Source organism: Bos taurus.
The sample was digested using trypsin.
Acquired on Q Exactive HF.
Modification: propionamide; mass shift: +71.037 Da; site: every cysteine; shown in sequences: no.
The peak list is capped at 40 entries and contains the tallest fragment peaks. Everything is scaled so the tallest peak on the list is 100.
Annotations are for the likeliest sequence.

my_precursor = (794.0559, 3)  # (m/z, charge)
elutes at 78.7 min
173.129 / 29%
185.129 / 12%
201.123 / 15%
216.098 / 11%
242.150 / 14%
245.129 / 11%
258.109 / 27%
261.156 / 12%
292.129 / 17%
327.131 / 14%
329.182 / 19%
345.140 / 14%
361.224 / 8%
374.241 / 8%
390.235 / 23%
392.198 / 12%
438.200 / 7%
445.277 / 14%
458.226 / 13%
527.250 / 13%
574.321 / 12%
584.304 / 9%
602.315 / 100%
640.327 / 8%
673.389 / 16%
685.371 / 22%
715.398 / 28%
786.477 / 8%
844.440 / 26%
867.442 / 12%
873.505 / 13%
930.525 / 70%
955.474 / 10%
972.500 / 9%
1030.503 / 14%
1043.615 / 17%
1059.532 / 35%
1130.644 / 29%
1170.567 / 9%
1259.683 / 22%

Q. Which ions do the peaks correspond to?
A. y4 at 390.235 | y6 +PN[Deamidated] at 602.315 | y7 +L at 715.398 | y8 +E at 844.440 | y9 +Q at 972.500 | y10 +S at 1059.532 | b2 +LA at 185.129 | b3 +G at 242.150 | b8 at 867.442 | b9 +Y at 1030.503 | y6-H2O at 584.304 | y9-NH3 at 955.474 | y11-NH3 at 1170.567 | GFS internal at 292.129 | SQE-H2O internal at 327.131 | SQE internal at 345.140 | PFF internal at 392.198 | SQEL internal at 458.226

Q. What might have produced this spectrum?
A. LAGFSPFFYYQSQELPN[Deamidated]GSVK (confidence 98%)

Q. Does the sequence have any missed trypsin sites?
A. No, none.

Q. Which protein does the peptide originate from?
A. Na(+)/H(+) exchange regulatory cofactor NHE-RF3 (PDZK1, Q3T0X8), residues 329 to 349.

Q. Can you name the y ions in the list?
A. y4, y6, y7, y8, y9 and y10.

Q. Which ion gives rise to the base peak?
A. m/z 602.315 is assigned as y6, that is, the last 6 residues (PNGSVK), charge 1+.